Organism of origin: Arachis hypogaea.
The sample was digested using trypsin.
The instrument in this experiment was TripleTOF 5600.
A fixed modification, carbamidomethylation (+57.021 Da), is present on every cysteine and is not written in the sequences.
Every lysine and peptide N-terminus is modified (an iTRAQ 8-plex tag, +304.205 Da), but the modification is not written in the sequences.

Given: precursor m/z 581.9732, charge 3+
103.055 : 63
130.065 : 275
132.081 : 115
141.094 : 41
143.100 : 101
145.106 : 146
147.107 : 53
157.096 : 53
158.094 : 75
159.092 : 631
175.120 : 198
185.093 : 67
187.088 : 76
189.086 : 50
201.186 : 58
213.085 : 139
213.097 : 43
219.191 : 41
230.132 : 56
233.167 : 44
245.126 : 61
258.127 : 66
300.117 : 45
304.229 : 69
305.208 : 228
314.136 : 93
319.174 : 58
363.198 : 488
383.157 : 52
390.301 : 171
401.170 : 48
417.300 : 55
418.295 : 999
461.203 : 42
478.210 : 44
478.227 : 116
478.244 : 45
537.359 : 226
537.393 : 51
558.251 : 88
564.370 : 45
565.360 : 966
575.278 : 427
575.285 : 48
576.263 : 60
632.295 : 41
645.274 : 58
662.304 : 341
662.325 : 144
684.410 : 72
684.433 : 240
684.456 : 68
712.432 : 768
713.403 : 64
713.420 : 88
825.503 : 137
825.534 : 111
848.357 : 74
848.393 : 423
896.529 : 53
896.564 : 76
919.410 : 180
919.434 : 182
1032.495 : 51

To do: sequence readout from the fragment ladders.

For the precursor at m/z 581.9732 in charge state 3+, the neutral mass is 1742.898 Da.

The y series is read from the C-terminus and starts from water plus a proton (19.018):
y1 175.120: +156.102 = R
y3 363.198: +188.078 = possibly G + M, or S + T (order not shown)
y4 478.227: +115.029 = D
y5 575.278: +97.051 = P
y6 662.304: +87.026 = S
y7 848.393: +186.089 = W
y8 919.434: +71.041 = A
Between the last y ion and the whole peptide (MH+): 824.47 = a gap, not read here

b series, read from the N-terminus, beginning at a proton (1.007):
b1 418.295: +417.288 = L/I with the terminal +304.21
b2 565.360: +147.065 = F
b3 712.432: +147.072 = F
b4 825.503: +113.071 = L/I

Putting the steps together: LFFLAWSPD<188.078>R. This is not a full sequence. L = Leu or Ile.

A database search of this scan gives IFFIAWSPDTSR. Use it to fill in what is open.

188.078 = TS (calculated 188.080)
Total: 1742.930 Da calculated, 1742.898 Da from the precursor.

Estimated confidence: 99%
Annotated peaks:
418.295: b_1
565.360: b_2
712.432: b_3
159.092: W immonium
363.198: y_3
575.278: y_5
848.393: y_7
662.304: y_6
684.433: a_3
305.208: cleaved tag
537.359: a_2
175.120: y_1
919.434: y_8
390.301: a_1
213.085: int(PD)
825.503: b_4
478.227: y_4
314.136: int(PDT)
558.251: y_5-NH3
896.564: b_5
158.094: y_1-NH3
185.093: int(SP)
258.127: int(AW)
245.126: y_2-NH3
645.274: y_6-NH3
230.132: int(AW-CO)
157.096: int(SP-CO)
1032.495: y_9
189.086: int(TS)
401.170: int(SPDT)
300.117: int(SPD)
461.203: y_4-NH3